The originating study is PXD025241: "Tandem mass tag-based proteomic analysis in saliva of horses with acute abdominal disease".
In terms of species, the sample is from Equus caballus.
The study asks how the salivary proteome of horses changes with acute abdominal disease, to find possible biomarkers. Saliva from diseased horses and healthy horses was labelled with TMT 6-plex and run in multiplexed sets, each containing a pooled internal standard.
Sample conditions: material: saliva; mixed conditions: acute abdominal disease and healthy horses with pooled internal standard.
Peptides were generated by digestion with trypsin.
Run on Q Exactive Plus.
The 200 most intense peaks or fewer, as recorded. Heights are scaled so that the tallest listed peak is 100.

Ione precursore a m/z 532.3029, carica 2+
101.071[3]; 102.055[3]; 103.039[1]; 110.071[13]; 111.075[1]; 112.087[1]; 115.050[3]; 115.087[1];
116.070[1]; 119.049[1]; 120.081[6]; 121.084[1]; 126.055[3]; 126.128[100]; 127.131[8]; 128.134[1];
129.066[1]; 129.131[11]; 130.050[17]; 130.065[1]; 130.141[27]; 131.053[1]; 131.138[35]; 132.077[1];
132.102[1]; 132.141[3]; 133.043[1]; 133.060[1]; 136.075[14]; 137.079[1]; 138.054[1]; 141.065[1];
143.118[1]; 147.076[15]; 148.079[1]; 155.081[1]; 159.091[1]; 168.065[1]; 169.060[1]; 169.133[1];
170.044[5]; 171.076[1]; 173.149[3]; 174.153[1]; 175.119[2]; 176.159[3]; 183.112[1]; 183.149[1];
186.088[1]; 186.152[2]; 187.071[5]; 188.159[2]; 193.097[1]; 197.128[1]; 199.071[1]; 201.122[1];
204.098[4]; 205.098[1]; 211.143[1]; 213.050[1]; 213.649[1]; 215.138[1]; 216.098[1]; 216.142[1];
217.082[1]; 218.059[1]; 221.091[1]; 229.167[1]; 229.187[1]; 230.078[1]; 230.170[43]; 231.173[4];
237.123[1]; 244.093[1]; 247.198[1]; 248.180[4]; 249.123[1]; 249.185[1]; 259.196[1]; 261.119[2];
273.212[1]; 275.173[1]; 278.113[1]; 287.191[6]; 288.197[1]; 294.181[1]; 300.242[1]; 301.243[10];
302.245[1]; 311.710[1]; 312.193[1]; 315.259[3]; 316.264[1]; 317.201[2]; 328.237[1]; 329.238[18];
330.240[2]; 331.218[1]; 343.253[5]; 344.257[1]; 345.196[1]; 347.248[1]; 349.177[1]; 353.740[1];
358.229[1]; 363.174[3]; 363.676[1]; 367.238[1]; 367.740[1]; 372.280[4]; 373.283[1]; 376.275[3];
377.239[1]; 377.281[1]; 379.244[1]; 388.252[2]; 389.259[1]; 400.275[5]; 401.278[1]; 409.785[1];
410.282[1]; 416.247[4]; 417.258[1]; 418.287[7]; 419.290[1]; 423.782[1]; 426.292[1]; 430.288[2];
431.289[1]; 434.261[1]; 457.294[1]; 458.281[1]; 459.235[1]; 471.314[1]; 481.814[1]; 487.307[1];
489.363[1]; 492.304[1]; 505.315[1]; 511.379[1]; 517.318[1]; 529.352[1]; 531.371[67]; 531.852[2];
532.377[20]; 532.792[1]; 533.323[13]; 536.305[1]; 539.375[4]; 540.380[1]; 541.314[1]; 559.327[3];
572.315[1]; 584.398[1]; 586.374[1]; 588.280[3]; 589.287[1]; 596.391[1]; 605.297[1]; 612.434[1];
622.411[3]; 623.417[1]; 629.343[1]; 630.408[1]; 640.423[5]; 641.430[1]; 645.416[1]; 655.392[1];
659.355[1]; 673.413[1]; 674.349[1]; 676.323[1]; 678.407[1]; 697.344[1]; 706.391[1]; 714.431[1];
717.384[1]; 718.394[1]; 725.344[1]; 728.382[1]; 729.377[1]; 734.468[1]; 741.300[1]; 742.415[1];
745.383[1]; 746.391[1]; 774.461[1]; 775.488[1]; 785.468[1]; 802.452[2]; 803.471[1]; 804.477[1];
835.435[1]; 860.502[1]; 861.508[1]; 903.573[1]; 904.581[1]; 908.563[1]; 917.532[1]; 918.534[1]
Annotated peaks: y1 (147.076), y2 (204.098), y3 (261.119), b1 (329.238), b2 (426.292), b3 (539.375), b4 (640.423), b6 (860.502), b7 (917.532), y1-H2O (129.066), y2-H2O (186.088), y2-NH3 (187.071), y3-NH3 (244.093), b4-H2O (622.411), b5-H2O (785.468), a1 (301.243), a3 (511.379), int YGG (278.113), int PLT-H2O (294.181), int PLT (312.193), immonium Q (101.071), immonium Y (136.075), tag ion (230.170), reporter ion (126.128), reporter ion (127.131), reporter ion (128.134), reporter ion (129.131), reporter ion (130.141), reporter ion (131.138), reporter ion 13C (132.141), immonium Y 13C (137.079), y1 13C (148.079), tag ion 13C (231.173), a1 13C (302.245), b1 13C (330.240), b3 13C (540.380), b4-H2O 13C (623.417), b4 13C (641.430), b6 13C (861.508), b7 13C (918.534)
Top hit: (tmt)-VPLTYGGQ, secure
Elemental formula: C46[13C]4H79N10[15N]O14
Matched intensity: 52%
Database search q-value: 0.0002
Termini: one end was not made by the enzyme
Residues whose order the peaks leave open: none